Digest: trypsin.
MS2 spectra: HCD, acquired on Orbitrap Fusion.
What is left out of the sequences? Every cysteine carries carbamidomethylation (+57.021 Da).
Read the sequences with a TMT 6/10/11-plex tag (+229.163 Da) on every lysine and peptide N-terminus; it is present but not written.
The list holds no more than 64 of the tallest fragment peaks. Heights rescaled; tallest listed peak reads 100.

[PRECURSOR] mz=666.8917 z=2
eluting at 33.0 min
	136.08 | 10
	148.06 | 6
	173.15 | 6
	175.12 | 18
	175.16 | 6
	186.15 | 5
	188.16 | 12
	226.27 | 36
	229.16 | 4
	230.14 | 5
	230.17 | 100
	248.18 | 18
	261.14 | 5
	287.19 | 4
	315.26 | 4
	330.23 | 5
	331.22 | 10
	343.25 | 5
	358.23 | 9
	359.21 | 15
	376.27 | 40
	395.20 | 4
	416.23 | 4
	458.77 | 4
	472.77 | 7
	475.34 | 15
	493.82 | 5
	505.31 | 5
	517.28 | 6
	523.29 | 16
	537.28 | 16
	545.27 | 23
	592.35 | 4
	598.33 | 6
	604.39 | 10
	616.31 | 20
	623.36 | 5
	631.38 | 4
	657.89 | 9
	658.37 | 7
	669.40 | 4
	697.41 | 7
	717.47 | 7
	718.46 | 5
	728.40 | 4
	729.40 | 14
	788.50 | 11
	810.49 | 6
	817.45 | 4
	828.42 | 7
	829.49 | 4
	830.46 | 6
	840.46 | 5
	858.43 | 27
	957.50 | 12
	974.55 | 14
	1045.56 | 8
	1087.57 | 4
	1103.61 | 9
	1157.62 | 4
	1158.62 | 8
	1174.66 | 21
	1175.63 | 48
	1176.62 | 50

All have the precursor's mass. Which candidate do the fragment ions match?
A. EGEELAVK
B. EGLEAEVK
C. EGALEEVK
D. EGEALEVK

D; EGEALEVK.

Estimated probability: 0.99
Peak labels:
* 376.27 = y1
* 475.34 = y2
* 604.39 = y3
* 717.47 = y4
* 788.50 = y5
* 974.55 = y7
* 359.21 = b1
* 416.23 = b2
* 545.27 = b3
* 616.31 = b4
* 729.40 = b5
* 858.43 = b6
* 957.50 = b7
* 331.22 = a1
* 517.28 = a3
* 657.89 = p-18^2+
* 658.37 = p-17^2+
* 230.17 = cleaved tag